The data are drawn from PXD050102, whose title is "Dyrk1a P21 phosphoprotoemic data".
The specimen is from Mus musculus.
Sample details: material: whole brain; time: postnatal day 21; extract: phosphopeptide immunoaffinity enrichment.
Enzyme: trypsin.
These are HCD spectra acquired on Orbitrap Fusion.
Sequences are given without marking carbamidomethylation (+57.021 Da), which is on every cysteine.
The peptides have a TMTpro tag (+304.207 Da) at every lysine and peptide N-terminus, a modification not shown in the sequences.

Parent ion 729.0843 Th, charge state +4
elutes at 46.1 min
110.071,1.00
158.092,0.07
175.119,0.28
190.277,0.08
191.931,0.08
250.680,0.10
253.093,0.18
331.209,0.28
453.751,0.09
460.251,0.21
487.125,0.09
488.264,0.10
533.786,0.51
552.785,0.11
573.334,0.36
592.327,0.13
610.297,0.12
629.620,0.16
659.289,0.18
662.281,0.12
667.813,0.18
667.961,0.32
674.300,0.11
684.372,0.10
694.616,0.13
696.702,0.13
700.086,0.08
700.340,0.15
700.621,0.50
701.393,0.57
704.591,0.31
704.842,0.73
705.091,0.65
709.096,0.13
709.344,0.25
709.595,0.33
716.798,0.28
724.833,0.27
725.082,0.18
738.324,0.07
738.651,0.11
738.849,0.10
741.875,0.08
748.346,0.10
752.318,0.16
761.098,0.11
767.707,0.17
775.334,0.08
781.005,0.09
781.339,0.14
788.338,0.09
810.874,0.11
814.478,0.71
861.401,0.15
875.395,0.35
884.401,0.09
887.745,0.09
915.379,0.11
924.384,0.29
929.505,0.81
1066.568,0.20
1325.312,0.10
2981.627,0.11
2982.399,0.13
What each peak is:
  110.071 imm. H
  158.092 y1-NH3
  175.119 y1
  253.093 internal HD
  331.209 y3
  453.751 b6++
  460.251 y4
  488.264 b7-H3PO4++
  533.786 y9++
  552.785 b8-H3PO4++
  573.334 y5
  592.327 b3
  610.297 b9-H3PO4++
  659.289 b9++
  662.281 b16+++
  667.813 b10-H3PO4++
  684.372 y6-NH3
  700.621 b17+++
  701.393 y6
  704.591 prec-H3PO4++++
  704.842 prec-H3PO4++++ 13C
  705.091 prec-H3PO4++++ 13C2
  716.798 b10++
  724.833 prec-NH3++++
  725.082 prec-NH3++++ 13C
  738.849 b12-H3PO4++
  752.318 b11++
  781.005 b19+++
  781.339 b19+++ 13C
  810.874 b14-H3PO4++
  814.478 y7
  875.395 b15-H3PO4++
  915.379 b15-H2O++
  924.384 b15++
  929.505 y8
  1066.568 y9
Best hit: TGESARS[+79.9663]EDDAASGEHDIQIEGVR, probability 0.85 or TGES[+79.9663]ARSEDDAASGEHDIQIEGVR, probability 0.10
Same sequence; the site is what is uncertain.
Mods: phosphorylation on S7
Formula: C108[13C]7H187N34[15N]2O50P
Calculated monoisotopic mass: 2912.3110 Da
Matched intensity: 74%
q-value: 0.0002
Protein match: Synaptic vesicle 2-related protein (Svop, Q8BFT9)
Species: Mus musculus
Neutral mass: 2912.308 Da